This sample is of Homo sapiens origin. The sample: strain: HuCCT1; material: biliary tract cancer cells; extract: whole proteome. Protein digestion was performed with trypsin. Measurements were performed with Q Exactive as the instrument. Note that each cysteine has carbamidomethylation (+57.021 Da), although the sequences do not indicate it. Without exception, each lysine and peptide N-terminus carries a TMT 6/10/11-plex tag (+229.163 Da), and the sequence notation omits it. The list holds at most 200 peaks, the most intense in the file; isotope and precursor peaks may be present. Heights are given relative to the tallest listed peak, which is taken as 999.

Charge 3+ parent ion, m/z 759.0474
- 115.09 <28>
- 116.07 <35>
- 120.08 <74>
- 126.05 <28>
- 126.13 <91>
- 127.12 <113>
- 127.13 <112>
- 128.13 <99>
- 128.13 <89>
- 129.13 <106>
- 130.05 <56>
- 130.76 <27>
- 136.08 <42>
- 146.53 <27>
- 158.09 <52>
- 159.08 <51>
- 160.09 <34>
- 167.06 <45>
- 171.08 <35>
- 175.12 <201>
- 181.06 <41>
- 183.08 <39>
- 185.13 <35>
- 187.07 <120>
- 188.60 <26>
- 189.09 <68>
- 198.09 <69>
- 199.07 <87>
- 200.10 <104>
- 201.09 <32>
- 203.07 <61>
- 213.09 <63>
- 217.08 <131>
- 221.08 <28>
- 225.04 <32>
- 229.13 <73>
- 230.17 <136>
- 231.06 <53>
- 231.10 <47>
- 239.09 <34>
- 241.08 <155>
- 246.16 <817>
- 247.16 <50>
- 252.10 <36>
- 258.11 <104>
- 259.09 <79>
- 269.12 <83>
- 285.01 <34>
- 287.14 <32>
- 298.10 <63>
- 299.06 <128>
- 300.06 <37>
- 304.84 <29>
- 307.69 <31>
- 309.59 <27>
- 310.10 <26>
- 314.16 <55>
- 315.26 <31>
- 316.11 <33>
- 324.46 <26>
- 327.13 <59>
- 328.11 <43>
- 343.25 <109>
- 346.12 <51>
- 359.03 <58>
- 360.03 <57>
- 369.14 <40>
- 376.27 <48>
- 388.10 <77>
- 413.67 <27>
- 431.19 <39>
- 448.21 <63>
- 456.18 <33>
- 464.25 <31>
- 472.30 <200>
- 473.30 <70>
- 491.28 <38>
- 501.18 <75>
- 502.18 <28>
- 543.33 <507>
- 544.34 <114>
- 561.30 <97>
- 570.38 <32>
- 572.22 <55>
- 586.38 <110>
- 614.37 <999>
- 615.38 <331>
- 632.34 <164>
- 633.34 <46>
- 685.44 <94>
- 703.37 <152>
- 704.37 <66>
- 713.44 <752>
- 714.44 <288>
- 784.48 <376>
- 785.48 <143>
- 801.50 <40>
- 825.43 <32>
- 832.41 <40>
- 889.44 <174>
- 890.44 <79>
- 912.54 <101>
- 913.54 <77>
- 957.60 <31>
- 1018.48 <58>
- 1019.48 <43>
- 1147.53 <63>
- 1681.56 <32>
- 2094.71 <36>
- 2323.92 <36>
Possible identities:
1. LEAAVAQSEQ(deam)Q(deam)GEAALSDAR [98%]
Molecular formula: C91[13C]4H156N25[15N]O38 | Share of listed intensity explained: 80% | Cleavages seen: 17 of 19 | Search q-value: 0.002
Explained peaks:
mz,ion
126.13,reporter ion
127.12,reporter ion
127.13,reporter ion
128.13,reporter ion
128.13,reporter ion
129.13,reporter ion
158.09,y1-NH3+
159.08,internal Q(deam)G-CO
175.12,y1+
183.08,internal EA-H2O
185.13,internal AL
187.07,internal Q(deam)G
189.09,internal SE-CO
199.07,internal SE-H2O
200.10,internal AQ
201.09,internal EA
203.07,internal SD
217.08,internal SE
229.13,y2-NH3+
230.17,intact tag
231.10,internal EQ(deam)-CO
241.08,internal EQ(deam)-H2O
246.16,y2+
247.16,y2+ 13C
258.11,internal GEA
259.09,internal EQ(deam)
269.12,internal AQS-H2O
287.14,internal AQS
315.26,a1+
316.11,internal Q(deam)Q(deam)G
328.11,internal SEQ(deam)-H2O
343.25,b1+
346.12,internal SEQ(deam)
431.19,y4-NH3+
448.21,y4+
472.30,b2+
473.30,b2+ 13C
543.33,b3+
544.34,b3+ 13C
561.30,y5+
586.38,a4+
614.37,b4+
615.38,b4+ 13C
632.34,y6+
633.34,y6+ 13C
685.44,a5+
703.37,y7+
704.37,y7+ 13C
713.44,b5+
714.44,b5+ 13C
784.48,b6+
785.48,b6+ 13C
832.41,y8+
889.44,y9+
890.44,y9+ 13C
912.54,b7+
913.54,b7+ 13C
1018.48,y10+
1019.48,y10+ 13C
1147.53,y11+